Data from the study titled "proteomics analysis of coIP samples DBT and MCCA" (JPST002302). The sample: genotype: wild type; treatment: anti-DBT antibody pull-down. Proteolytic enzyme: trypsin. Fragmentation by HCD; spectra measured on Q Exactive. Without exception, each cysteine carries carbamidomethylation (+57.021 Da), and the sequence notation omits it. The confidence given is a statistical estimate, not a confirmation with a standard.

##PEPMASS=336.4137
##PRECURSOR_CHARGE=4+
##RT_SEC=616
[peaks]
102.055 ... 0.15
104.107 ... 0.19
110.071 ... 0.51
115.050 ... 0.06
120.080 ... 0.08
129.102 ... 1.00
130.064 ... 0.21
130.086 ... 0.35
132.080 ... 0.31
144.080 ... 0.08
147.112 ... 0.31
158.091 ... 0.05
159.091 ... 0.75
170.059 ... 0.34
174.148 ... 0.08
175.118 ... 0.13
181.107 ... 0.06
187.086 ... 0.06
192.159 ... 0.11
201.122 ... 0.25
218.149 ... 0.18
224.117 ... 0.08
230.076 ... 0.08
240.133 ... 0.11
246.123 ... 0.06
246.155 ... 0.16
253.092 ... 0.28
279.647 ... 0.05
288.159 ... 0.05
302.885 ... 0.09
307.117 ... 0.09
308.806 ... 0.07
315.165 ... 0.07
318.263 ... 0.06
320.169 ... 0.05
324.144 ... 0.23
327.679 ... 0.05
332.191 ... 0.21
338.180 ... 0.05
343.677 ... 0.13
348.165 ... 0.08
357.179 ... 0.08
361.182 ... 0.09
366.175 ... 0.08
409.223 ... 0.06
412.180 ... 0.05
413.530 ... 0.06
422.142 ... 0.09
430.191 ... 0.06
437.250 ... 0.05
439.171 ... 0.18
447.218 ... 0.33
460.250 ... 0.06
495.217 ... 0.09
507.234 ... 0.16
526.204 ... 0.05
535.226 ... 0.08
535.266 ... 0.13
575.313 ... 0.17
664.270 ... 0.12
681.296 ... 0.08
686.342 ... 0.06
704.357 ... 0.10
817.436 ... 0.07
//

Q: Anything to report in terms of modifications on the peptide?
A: No modifications to list.

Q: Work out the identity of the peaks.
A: 147.11 y1, 218.15 y2, 332.19 y3, 447.22 y4, 575.31 y5, 288.16 y5^2, 704.36 y6, 817.44 y7, 409.22 y7^2, 535.27 y9^2, 357.18 y9^3, 526.20 b4, 129.10 y1-H2O, 130.09 y1-NH3, 201.12 y2-NH3, 315.17 y3-NH3, 430.19 y4-NH3, 279.65 y5-NH3^2, 686.34 y6-H2O, 343.68 y6-H2O^2, 246.12 a2, 230.08 internal DN, 253.09 internal HD, 324.14 internal WH, 366.18 internal HDI, 439.17 internal WHD, 495.22 internal HDIE, 102.06 E immonium, 110.07 H immonium, 159.09 W immonium

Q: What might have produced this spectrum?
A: SWHDIEKDNAK
Est. probability: 99%